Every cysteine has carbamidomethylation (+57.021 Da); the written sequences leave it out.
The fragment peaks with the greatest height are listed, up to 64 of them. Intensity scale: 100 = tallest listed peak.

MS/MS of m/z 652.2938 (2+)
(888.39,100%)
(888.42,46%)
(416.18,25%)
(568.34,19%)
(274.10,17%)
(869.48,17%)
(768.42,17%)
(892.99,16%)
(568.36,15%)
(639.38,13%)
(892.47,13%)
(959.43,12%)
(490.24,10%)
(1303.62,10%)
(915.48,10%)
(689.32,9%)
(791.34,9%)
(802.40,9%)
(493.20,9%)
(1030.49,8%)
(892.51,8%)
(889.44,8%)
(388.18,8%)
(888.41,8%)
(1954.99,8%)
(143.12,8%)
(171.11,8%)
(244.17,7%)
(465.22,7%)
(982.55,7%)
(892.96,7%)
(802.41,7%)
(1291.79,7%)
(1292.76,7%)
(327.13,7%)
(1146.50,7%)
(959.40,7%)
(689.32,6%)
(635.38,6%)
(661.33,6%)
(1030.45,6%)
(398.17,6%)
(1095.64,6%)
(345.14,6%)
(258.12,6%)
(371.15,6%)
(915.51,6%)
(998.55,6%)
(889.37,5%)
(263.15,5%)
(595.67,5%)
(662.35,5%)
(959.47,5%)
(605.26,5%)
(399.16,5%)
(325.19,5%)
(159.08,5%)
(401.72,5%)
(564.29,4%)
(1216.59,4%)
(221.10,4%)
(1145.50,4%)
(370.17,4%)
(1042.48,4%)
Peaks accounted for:
159.08 b2
274.10 b3
327.13 b4-H2O
345.14 b4
388.18 a5
398.17 b5-H2O
416.18 b5
490.24 y3
605.26 y4
791.34 y5
888.39 y6
959.43 y7
1030.49 y8
1145.50 y9
Possible peptides:
1. SADAAPWDWER, probability 99%
Precursor neutral mass: 1302.573 Da
Residues the ladder does not order: S1-A2, W9-R11

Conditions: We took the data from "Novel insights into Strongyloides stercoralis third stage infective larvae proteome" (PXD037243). The sample analysed here came from Strongyloides stercoralis. Sample details: material: infective third-stage larvae (iL3); time: 3 days agar plate culture; extract: RapiGest SF in TEAB lysate, tryptic digest. Digestion protease: trypsin. Mass spectrometer used: TripleTOF 5600.